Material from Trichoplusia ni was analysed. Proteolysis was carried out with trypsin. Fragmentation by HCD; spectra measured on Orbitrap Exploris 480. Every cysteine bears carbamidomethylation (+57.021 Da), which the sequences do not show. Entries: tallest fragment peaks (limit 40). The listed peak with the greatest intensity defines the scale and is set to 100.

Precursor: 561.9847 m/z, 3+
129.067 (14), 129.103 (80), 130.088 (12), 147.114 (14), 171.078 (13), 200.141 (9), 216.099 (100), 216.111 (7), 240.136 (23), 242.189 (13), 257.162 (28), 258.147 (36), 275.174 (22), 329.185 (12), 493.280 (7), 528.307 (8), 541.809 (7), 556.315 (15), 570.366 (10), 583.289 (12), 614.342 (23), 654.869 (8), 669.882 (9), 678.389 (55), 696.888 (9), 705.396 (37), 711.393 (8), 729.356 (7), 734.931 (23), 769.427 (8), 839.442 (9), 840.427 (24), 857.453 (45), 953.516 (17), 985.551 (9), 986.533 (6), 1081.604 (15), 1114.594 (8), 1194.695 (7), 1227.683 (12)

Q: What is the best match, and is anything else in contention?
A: TNIKIEKPDRVDQK
Match probability: 0.99

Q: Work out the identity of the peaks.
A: 129.103 y_1-H2O; 130.088 y_1-NH3; 147.114 y_1; 216.099 b_2; 242.189 internal-IK; 257.162 y_2-H2O; 258.147 y_2-NH3; 275.174 y_2; 329.185 b_3; 493.280 y_8(2+); 528.307 y_13(3+); 556.315 precursor-NH3(3+); 570.366 b_5; 583.289 internal-PDRVD; 614.342 y_10(2+); 669.882 y_11-NH3(2+); 678.389 y_11(2+); 696.888 b_12-NH3(2+); 705.396 b_12(2+); 734.931 y_12(2+); 769.427 b_13(2+); 839.442 y_7-H2O; 840.427 y_7-NH3; 857.453 y_7; 985.551 y_8; 1114.594 y_9; 1227.683 y_10